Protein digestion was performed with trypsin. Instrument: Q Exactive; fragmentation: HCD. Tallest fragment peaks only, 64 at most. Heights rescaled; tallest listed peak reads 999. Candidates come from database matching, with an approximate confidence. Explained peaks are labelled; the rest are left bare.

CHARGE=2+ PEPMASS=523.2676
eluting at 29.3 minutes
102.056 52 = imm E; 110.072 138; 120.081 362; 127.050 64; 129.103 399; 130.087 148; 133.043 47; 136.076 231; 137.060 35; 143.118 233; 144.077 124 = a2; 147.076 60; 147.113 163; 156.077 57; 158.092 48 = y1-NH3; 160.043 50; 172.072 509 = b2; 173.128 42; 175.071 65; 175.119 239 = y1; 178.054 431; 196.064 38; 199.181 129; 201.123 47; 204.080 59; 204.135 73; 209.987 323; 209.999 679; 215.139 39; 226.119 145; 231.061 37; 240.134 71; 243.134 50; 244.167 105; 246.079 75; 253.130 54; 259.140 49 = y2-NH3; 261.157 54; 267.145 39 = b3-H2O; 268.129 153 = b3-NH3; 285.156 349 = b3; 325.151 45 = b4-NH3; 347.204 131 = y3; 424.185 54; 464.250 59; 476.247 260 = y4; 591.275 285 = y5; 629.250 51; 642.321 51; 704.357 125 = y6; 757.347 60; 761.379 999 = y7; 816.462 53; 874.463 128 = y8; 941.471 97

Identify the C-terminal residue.
R, that is, arginine.

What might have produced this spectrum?
NGLGLDEATR 99%

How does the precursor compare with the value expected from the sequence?
The m/z should be 523.2673 in theory, so the error is +0.6 ppm.

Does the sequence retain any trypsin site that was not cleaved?
No, none.

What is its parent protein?
Peptidase_M3 domain-containing protein (A0A1I8IUL6), residues 178 to 187; number of other genes with the same peptide: 8.